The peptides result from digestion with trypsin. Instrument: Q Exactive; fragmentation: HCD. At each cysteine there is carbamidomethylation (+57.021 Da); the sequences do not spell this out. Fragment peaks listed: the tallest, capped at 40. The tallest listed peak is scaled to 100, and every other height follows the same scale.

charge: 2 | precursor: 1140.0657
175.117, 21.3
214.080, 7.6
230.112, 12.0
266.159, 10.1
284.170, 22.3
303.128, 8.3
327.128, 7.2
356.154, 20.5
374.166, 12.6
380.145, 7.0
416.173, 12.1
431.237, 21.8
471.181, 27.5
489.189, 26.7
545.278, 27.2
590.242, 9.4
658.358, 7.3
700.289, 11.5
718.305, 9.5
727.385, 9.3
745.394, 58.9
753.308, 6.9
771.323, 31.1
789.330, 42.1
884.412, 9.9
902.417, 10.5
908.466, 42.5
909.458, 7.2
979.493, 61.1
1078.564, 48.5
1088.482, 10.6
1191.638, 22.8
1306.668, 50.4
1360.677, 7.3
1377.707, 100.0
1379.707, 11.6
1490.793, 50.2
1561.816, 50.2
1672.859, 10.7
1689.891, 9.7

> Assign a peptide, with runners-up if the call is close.
SGSAADTQAIADIVAYSLNFHK
ID confidence: almost certain, 99%
Next best: nothing close

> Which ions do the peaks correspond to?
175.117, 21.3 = ?
214.080, 7.6 = b3-H2O+
230.112, 12.0 = TQ internal
266.159, 10.1 = y2-H2O+
284.170, 22.3 = y2+
303.128, 8.3 = b4+
327.128, 7.2 = ?
356.154, 20.5 = b5-H2O+
374.166, 12.6 = b5+
380.145, 7.0 = ?
416.173, 12.1 = ADTQ internal
431.237, 21.8 = y3+
471.181, 27.5 = b6-H2O+
489.189, 26.7 = b6+
545.278, 27.2 = y4+
590.242, 9.4 = b7+
658.358, 7.3 = y5+
700.289, 11.5 = b8-H2O+
718.305, 9.5 = b8+
727.385, 9.3 = y6-H2O+
745.394, 58.9 = y6+
753.308, 6.9 = ?
771.323, 31.1 = b9-H2O+
789.330, 42.1 = b9+
884.412, 9.9 = b10-H2O+
902.417, 10.5 = b10+
908.466, 42.5 = y7+
909.458, 7.2 = ?
979.493, 61.1 = y8+
1078.564, 48.5 = y9+
1088.482, 10.6 = b12+
1191.638, 22.8 = y10+
1306.668, 50.4 = y11+
1360.677, 7.3 = y12-NH3+
1377.707, 100.0 = y12+
1379.707, 11.6 = ?
1490.793, 50.2 = y13+
1561.816, 50.2 = y14+
1672.859, 10.7 = y15-NH3+
1689.891, 9.7 = y15+